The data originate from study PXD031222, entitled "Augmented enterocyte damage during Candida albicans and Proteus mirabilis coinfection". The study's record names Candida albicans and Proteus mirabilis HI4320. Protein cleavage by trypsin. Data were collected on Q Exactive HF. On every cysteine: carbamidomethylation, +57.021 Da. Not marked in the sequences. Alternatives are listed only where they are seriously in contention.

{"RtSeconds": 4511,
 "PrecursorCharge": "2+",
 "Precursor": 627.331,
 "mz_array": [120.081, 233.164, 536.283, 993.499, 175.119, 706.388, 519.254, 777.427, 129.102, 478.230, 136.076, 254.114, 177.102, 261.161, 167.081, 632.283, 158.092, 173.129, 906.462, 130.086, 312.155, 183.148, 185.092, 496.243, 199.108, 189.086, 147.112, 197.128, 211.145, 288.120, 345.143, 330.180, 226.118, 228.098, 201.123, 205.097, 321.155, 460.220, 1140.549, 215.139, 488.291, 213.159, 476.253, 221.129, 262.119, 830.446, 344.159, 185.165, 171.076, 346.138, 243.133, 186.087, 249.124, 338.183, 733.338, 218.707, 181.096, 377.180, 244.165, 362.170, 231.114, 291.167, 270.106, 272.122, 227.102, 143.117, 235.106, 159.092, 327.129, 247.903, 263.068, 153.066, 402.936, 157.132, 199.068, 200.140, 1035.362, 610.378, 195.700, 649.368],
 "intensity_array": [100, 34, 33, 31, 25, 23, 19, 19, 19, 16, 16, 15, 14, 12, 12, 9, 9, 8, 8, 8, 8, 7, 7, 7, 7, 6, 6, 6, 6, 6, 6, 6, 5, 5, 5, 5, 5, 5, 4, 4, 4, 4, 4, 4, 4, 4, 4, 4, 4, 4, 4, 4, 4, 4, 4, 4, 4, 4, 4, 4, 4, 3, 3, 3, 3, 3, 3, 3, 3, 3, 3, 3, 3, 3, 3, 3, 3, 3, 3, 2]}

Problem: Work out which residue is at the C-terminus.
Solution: Residue: arginine (R).

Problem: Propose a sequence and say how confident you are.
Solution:
- LFSEAGIPTYR, probability 99%

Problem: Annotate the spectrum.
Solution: 120.081: F immonium; 136.076: Y immonium; 158.092: y1-NH3+; 175.119: y1+; 181.096: PT-H2O internal; 183.148: IP-CO internal; 199.108: PT internal; 211.145: IP internal; 233.164: a2+; 235.106: FS internal; 261.161: b2+; 270.106: SEA-H2O internal; 288.120: SEA internal; 321.155: y2-NH3+; 330.180: b3-H2O+; 338.183: y2+; 344.159: PTY-H2O internal; 345.143: SEAG internal; 362.170: PTY internal; 519.254: y4-NH3+; 536.283: y4+; 649.368: y5+; 706.388: y6+; 777.427: y7+; 906.462: y8+; 993.499: y9+

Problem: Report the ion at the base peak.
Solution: The peak at m/z 120.081 is F immonium: the immonium ion of phenylalanine.

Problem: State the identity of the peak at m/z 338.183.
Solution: Assignment for m/z 338.183: y2+, i.e. the last 2 residues (YR), charge 1+.